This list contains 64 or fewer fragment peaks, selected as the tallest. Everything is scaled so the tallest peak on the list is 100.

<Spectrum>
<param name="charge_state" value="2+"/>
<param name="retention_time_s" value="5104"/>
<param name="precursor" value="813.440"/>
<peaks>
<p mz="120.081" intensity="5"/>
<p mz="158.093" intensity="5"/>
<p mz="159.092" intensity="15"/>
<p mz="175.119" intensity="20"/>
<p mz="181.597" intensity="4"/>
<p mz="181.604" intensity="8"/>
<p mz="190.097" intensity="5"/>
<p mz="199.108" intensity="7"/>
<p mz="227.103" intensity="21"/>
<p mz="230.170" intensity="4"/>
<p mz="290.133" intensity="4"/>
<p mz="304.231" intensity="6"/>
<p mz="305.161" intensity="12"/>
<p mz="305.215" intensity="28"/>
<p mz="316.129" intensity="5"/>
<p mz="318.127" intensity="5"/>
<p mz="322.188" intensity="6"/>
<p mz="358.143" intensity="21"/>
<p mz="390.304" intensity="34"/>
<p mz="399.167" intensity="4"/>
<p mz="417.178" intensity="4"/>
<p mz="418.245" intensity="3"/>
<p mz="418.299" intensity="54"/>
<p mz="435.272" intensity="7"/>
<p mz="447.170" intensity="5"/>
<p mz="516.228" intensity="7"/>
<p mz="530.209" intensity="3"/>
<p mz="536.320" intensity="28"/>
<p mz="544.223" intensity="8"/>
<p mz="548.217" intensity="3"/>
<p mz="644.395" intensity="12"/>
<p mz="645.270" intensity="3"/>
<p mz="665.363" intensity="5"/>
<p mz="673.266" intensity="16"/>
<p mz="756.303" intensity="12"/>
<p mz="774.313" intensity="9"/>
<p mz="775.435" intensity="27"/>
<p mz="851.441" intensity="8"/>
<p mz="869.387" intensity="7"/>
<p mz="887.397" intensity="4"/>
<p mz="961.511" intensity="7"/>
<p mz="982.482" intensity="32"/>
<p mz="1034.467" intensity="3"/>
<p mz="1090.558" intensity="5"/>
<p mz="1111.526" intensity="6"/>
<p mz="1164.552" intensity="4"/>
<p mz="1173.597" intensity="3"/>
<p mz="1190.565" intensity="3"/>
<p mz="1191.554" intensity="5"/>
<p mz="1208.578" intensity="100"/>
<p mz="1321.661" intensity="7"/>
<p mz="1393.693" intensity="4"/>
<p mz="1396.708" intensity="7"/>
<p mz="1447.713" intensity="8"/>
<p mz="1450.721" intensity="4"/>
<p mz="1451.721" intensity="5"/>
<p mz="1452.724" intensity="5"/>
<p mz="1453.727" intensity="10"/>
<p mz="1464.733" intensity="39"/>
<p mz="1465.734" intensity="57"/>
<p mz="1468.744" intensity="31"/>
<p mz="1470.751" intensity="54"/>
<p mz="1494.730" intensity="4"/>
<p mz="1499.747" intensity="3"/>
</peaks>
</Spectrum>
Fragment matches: immonium F 120.081, y(1)-NH3 158.093, immonium W 159.092, y(1) 175.119, internal PE-CO 199.108, internal PE 227.103, internal MW-CO 290.133, y(2)-NH3 305.161, whole tag 305.215, internal WE 316.129, internal MW 318.127, y(2) 322.188, internal PEM 358.143, a(1) 390.304, internal WET-H2O 399.167, internal WET 417.178, y(3)-NH3 418.245, b(1) 418.299, y(3) 435.272, internal EMW 447.170, y(4) 536.320, internal PEMW 544.223, internal MWET 548.217, b(3) 644.395, y(5) 665.363, internal PEMWE 673.266, internal PEMWET 774.313, b(4) 775.435, y(6) 851.441, b(5) 961.511, y(7) 982.482, b(6) 1090.558, y(8) 1111.526, b(7)-H2O 1173.597, y(9)-H2O 1190.565, y(9)-NH3 1191.554, y(9) 1208.578
Candidates:
#1 (tmtpro)-LPEMWETLFR: 99%
Elemental formula: C70[13C]7H117N15[15N]2O19S; Bond coverage: 9 of 9; Protein: Proteasome adapter and scaffold protein ECM29 (Ecpas, Q6PDI5); Location: 1197-1206; Taxon: Mus musculus

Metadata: The sample material stems from Mus musculus. Recorded for this sample: multiplex: pooled TMTpro-16plex channels of mixed experimental conditions. The protein sample was treated with trypsin for digestion. Peptides were fragmented with HCD and the spectra were recorded on Orbitrap Eclipse.